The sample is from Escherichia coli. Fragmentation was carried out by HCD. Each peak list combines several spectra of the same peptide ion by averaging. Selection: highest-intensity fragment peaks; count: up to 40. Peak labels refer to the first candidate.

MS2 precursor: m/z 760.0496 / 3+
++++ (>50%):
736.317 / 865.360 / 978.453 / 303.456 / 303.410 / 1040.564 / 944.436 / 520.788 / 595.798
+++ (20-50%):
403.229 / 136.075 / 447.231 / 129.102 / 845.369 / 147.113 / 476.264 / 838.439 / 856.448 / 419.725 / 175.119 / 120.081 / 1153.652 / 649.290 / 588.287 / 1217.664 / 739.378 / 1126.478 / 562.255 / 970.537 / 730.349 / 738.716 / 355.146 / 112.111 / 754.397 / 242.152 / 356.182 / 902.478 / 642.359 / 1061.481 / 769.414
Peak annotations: 175.119 = y1 +R, 447.231 = y4 +GSQ, 562.255 = y5 +D, 649.290 = y6 +S, 736.317 = y7 +S, 865.360 = y8 +E, 978.453 = y9 +L, 769.414 = b6, 856.448 = b7 +S, 1040.564 = b9 +LA, 520.788 = b9^2+, 1153.652 = b10 +L, 1061.481 = y10-CH4SO, 838.439 = b7-H2O, 419.725 = b7-H2O^2+, 476.264 = b8-H2O^2+, 738.716 = precursor-CH4SO^3+, 242.152 = LQ internal
Likeliest peptide: REEILQSLALM(+15.99)LESSDGSQR
Estimated probability: 99%
Lower-ranked matches: nothing close
Mods: oxidation on M11; Formula: C93H160N28O36S; Intensity explained: 50%; Bonds covered: 11 of 19; Source protein: Nucleoid occlusion factor SlmA (slmA, P0C093); Residues: 12-31